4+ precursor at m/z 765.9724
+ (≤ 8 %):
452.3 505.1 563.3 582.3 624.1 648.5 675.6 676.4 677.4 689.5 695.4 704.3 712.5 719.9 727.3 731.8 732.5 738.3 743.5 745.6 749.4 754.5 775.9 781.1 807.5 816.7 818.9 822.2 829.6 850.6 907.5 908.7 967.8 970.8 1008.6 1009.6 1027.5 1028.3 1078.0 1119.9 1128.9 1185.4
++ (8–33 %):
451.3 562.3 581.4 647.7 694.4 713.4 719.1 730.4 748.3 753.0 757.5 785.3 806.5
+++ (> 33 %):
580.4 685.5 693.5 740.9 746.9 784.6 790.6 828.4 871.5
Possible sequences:
* (tmtpro)-VK(tmtpro)K(tmtpro)EDEVQAITTLIEK(tmtpro)	0.99
Molecular formula: C113[13C]28H242N24[15N]8O40
Mass error: +0.5 ppm
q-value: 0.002
Source protein: Coiled-coil domain-containing protein 43 (Ccdc43, Q5BK07)
Species: Rattus norvegicus
Precursor neutral mass: 3059.860 Da
Labelled peaks: 451.3 y1 | 452.3 y1 M+1 | 562.3 y2-H2O | 563.3 y2-H2O M+1 | 580.4 y2 | 581.4 y2 M+1 | 647.7 b9^3 | 685.5 b10^3 | 693.5 y3 | 694.4 y3 M+1 | 719.1 b11^3 | 757.5 b5^2 | 790.6 b13^3 | 806.5 y4 | 807.5 y4 M+1 | 907.5 y5 | 970.8 b9^2 | 1008.6 y6

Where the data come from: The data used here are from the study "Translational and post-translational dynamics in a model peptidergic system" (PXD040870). Species: Rattus norvegicus. Tissue lysed, trypsin digested, TMTpro 16-plex labelled and pooled; high pH reversed-phase fractionation (20 fractions) or TiO2/FeNTA phosphopeptide enrichment; nano-LC Orbitrap Fusion Lumos, SPS-MS3. Sample conditions: strain: Sprague Dawley; material: supraoptic nucleus (neuronal cell bodies); group: treatments mixed within TMT plex: control and 48 h water deprivation; fraction: 13. Digestion of the proteins employed trypsin. Acquisition details: instrument Orbitrap Fusion Lumos, fragmentation CID. Low-resolution MS/MS; allow 0.5 m/z on fragment masses.